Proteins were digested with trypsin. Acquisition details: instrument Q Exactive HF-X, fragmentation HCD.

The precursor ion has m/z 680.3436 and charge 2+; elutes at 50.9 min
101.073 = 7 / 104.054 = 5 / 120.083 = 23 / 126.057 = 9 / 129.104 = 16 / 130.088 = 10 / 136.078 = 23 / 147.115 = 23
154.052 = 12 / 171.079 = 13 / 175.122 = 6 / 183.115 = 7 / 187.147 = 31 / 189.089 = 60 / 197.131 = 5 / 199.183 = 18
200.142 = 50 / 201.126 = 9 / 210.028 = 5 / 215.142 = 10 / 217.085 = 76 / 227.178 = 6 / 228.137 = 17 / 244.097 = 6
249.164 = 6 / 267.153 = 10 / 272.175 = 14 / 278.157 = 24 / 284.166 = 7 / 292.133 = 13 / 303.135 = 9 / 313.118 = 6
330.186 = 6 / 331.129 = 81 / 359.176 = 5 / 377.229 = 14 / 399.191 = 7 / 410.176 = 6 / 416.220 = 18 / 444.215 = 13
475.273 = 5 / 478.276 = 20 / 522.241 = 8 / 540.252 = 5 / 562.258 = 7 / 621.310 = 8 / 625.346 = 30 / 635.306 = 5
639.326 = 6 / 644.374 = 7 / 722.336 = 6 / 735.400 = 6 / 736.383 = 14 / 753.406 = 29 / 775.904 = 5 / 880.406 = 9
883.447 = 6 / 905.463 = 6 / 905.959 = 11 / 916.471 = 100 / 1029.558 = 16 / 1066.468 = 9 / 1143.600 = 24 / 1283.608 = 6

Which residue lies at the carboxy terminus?
The residue is lysine (K).

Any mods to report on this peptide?
Modifications to report: none.

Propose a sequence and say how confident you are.
SENIYQFTVMK
How sure: firm

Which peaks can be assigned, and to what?
ion	m/z
y1	147.115
y2	278.157
y3	377.229
y4	478.276
y5	625.346
y6	753.406
y7	916.471
y8	1029.558
y9	1143.600
b2	217.085
b3	331.129
b4	444.215
y1-H2O	129.104
y1-NH3	130.088
y6-H2O	735.400
y6-NH3	736.383
b3-H2O	313.118
a2	189.089
a3	303.135
a4	416.220
int. TV-H2O	183.115
int. NI-CO	200.142
int. TV	201.126
int. NI	228.137
int. EN	244.097
int. YQ	292.133
int. YQFT	540.252
imm Q	101.073
imm M	104.054
imm F	120.083
imm Y	136.078